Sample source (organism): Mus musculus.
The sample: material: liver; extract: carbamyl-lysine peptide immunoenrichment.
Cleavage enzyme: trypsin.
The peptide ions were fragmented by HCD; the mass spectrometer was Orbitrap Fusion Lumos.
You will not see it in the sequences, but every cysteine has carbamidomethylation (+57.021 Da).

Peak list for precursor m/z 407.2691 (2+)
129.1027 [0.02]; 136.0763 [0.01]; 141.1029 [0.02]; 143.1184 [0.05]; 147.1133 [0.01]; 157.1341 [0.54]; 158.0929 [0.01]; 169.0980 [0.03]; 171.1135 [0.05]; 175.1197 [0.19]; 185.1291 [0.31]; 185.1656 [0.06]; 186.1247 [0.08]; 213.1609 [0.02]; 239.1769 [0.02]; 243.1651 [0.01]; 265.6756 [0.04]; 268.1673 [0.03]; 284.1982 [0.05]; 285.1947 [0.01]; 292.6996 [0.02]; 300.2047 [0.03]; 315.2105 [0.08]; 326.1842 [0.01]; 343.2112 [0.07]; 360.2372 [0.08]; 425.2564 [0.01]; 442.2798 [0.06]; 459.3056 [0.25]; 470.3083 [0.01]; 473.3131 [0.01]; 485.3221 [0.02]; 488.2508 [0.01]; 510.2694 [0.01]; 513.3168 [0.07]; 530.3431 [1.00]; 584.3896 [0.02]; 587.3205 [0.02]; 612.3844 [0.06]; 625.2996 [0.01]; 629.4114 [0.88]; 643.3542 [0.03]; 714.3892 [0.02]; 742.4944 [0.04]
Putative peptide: ALVLKNR, 60%
Observed mass: 812.524 Da
Annotated peaks:
129.1027 [0.02] "n/a"; 136.0763 [0.01] "n/a"; 141.1029 [0.02] "n/a"; 143.1184 [0.05] "n/a"; 147.1133 [0.01] "n/a"; 157.1341 [0.54] "a(2)"; 158.0929 [0.01] "y(1)-NH3"; 169.0980 [0.03] "n/a"; 171.1135 [0.05] "n/a"; 175.1197 [0.19] "y(1)"; 185.1291 [0.31] "b(2)"; 185.1656 [0.06] "internal LV-CO"; 186.1247 [0.08] "n/a"; 213.1609 [0.02] "internal LV"; 239.1769 [0.02] "n/a"; 243.1651 [0.01] "n/a"; 265.6756 [0.04] "y(4)(2+)"; 268.1673 [0.03] "n/a"; 284.1982 [0.05] "b(3)"; 285.1947 [0.01] "n/a"; 292.6996 [0.02] "n/a"; 300.2047 [0.03] "n/a"; 315.2105 [0.08] "y(5)(2+)"; 326.1842 [0.01] "n/a"; 343.2112 [0.07] "n/a"; 360.2372 [0.08] "n/a"; 425.2564 [0.01] "n/a"; 442.2798 [0.06] "n/a"; 459.3056 [0.25] "n/a"; 470.3083 [0.01] "n/a"; 473.3131 [0.01] "n/a"; 485.3221 [0.02] "n/a"; 488.2508 [0.01] "n/a"; 510.2694 [0.01] "n/a"; 513.3168 [0.07] "y(4)-NH3"; 530.3431 [1.00] "y(4)"; 584.3896 [0.02] "n/a"; 587.3205 [0.02] "n/a"; 612.3844 [0.06] "y(5)-NH3"; 625.2996 [0.01] "n/a"; 629.4114 [0.88] "y(5)"; 643.3542 [0.03] "n/a"; 714.3892 [0.02] "n/a"; 742.4944 [0.04] "y(6)"